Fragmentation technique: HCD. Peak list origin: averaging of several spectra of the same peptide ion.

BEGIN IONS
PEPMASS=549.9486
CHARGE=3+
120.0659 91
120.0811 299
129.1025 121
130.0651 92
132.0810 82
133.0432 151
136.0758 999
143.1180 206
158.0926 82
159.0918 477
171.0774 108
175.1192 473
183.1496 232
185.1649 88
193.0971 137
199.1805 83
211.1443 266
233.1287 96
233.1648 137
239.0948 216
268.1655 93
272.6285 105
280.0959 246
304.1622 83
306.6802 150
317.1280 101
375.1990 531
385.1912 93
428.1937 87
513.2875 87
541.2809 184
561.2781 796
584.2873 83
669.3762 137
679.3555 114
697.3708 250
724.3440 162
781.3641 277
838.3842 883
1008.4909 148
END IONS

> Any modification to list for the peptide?
Yes. Modification list: carbamidomethylation on C4.

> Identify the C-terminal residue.
R, that is, arginine.

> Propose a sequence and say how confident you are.
1. PLIC(cam)GVGLGGYWAER, probability 99%

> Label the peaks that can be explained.
133.0432 Imm-C(cam), 136.0758 Imm-Y, 158.0926 y1-NH3+, 159.0918 Imm-W, 175.1192 y1+, 183.1496 a2+, 211.1443 b2+, 272.6285 y4-NH3++, 304.1622 y2+, 317.1280 internal C(cam)GV, 375.1990 y3+, 513.2875 a5+, 541.2809 b5+, 561.2781 y4+, 669.3762 a7+, 679.3555 b7-H2O+, 697.3708 b7+, 724.3440 y5+, 781.3641 y6+, 838.3842 y7+, 1008.4909 y9+

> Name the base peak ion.
The ion Imm-Y gives the peak at m/z 136.0758; it corresponds to the immonium ion of tyrosine.